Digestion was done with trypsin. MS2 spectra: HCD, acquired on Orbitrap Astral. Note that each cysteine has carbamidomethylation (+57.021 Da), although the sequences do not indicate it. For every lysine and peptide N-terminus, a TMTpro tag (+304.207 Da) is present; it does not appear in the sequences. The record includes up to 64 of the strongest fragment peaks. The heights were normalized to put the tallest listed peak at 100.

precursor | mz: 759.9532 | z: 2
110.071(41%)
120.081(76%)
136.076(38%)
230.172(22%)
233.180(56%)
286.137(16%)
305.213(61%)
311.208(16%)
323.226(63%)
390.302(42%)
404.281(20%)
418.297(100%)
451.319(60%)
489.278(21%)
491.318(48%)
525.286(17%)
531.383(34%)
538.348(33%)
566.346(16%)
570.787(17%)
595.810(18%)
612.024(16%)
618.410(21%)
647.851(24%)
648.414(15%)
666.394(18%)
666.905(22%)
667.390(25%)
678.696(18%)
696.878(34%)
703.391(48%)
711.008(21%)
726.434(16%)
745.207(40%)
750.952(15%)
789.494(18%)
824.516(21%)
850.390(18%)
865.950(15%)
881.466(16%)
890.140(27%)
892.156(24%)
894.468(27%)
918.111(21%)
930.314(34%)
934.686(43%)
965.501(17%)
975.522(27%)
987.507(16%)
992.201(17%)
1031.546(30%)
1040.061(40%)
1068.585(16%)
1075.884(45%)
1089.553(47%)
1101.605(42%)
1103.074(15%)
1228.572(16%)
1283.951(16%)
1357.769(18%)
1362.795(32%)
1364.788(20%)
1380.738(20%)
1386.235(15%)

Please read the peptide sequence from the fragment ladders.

Precursor: m/z 759.9532; charge: 2+; neutral mass: 1517.892 Da.

y series read C-terminus first; origin at water plus a proton (19.018):
y1 451.319: +432.301 = K(+304.21)
y2 566.346: +115.027 = D
y3 667.390: +101.044 = T
y? 1101.605: +434.215 = a gap, not read here
Gap from the last y ion to MH+: 417.29 = L/I with the terminal +304.21

b ladder from the N-terminus, baseline proton = 1.007:
b1 418.297: +417.290 = L/I with the terminal +304.21
b2 531.383: +113.086 = L/I
b3 618.410: +87.027 = S
b? 1068.585: +450.175 = a gap, not read here
Delta (MH+ - H2O - last b): 432.30 = K(+304.21)

Joining the ladders at b 618.410 and y 667.390: 234.11 = a mass that would fit A + Y, or F + S, or H + P

These steps get as far as LLS<gap 234.11>TDK, leaving the gaps open. I and L are not distinguished.

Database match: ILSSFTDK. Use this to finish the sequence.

SF accounts for the 234.11 gap (calc. 234.100).
Total: 1517.895 Da calculated, 1517.892 Da from the precursor.

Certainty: 98%
Peak labels: 120.081 imm(F), 305.213 cleaved tag, 390.302 a1, 418.297 b1, 451.319 y1, 531.383 b2, 566.346 y2, 618.410 b3, 667.390 y3, 750.952 prec-H2O++, 1068.585 b7, 1101.605 y7